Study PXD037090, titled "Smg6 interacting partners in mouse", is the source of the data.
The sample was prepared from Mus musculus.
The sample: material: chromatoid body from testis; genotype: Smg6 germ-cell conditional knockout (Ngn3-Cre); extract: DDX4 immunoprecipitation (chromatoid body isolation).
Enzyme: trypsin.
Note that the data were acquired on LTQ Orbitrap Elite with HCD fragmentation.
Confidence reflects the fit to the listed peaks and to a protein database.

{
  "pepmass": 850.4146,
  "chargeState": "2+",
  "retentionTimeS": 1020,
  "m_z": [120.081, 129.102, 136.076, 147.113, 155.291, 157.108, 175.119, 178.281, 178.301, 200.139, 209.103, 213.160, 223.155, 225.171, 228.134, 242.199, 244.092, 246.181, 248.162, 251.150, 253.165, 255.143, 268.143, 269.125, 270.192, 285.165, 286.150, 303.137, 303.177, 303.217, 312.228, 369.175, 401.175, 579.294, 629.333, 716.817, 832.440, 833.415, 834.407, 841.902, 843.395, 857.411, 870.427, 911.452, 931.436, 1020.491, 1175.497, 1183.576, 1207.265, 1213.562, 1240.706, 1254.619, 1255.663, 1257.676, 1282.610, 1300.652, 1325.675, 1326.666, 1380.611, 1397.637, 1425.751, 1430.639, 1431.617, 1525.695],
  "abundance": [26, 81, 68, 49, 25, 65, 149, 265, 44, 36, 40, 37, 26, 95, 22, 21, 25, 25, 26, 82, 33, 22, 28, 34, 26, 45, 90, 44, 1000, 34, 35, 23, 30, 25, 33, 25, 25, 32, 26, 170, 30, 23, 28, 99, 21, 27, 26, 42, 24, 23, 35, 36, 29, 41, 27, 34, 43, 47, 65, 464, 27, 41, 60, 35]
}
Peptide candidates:
1. RLPSANMSYYVDQR (0.99)
Calculated mass: 1698.8148 Da; Share of listed intensity explained: 58%; Measured neutral mass: 1698.815 Da; Residues whose order the peaks leave open: R1-L2, P3-A5, N6-S8
Assigned peaks: 303.177 is y2, 1397.637 is b12, 841.902 is p-NH3²⁺, 175.119 is y1, 286.150 is y2-NH3, 136.076 is imm Y, 1380.611 is b12-NH3, 157.108 is y1-H2O, 285.165 is y2-H2O, 1183.576 is b10, 1430.639 is y12, 1254.619 is a11, 1525.695 is b13, 253.165 is b2-NH3, 401.175 is y3-NH3, 843.395 is y6, 1020.491 is b9, 1282.610 is b11, 270.192 is b2, 1175.497 is y9, 244.092 is internal DQ, 242.199 is a2